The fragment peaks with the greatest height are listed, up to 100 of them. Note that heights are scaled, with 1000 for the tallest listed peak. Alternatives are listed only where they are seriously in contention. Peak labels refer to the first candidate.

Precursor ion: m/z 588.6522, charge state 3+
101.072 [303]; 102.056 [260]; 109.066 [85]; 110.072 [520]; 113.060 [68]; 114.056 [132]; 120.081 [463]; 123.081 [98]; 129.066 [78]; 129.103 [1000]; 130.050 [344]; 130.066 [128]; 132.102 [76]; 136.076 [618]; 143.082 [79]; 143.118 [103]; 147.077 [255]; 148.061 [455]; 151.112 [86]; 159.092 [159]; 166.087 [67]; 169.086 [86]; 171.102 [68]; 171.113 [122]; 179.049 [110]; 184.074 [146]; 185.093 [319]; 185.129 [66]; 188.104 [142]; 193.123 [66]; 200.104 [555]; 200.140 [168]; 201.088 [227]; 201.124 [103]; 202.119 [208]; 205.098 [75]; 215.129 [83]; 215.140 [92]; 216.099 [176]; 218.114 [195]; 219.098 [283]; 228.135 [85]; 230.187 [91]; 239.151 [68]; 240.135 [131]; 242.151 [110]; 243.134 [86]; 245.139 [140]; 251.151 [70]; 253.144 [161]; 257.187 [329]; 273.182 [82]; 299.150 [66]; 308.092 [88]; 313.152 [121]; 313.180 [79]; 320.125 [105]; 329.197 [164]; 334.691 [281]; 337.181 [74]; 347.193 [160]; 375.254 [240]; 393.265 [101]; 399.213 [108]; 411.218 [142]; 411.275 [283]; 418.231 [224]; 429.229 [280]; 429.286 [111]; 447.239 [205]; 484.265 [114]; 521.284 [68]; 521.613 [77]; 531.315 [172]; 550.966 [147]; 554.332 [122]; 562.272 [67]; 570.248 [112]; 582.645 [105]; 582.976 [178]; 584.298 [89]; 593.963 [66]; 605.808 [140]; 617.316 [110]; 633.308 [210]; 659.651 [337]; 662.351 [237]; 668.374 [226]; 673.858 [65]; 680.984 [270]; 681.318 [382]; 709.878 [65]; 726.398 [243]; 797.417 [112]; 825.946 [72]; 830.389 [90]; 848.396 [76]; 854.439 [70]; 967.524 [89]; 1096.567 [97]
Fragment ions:
mz,ion
101.072,imm(Q)
102.056,imm(E)
110.072,imm(H)
114.056,b1+
130.050,y1-H2O+
148.061,y1+
185.093,b2+
201.088,y2-H2O+
219.098,y2+
313.152,b3+
334.691,b6++
347.193,y3+
399.213,b7++
418.231,y4+
447.239,y8-NH3++
484.265,b9++
531.315,y5+
550.966,y15+++
554.332,b5+
582.645,prec-H2O+++
582.976,prec-NH3+++
605.808,y11++
617.316,b11++
662.351,y12++
668.374,b6+
673.858,b12++
726.398,y13++
797.417,b7+
825.946,y15++
854.439,b8+
967.524,b9+
1096.567,b10+
Candidate: [Acetyl]-AAQKINEGLEHLAKAE
Reliability: 99%
Close rivals: n/a
PTMs: acetylation on the N-terminus
Theoretical neutral mass: 1762.9214 Da
Share of listed intensity explained: 37%
Bond coverage: 15 of 15
Protein match: Gamma-soluble NSF attachment protein (Napg, Q9CWZ7)
Location: 2-17
Taxon: Mus musculus
Residues whose order the peaks leave open: none

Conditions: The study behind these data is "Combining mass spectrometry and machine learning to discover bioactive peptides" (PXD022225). Source organism: Mus musculus. Recorded for this sample: material: brain; strain: C57BL/KS; genotype: Lepr db/+; health: lean control; time: age 15 weeks. The spectra come from peptides that were not subjected to protease digestion. The peptide ions were fragmented by HCD.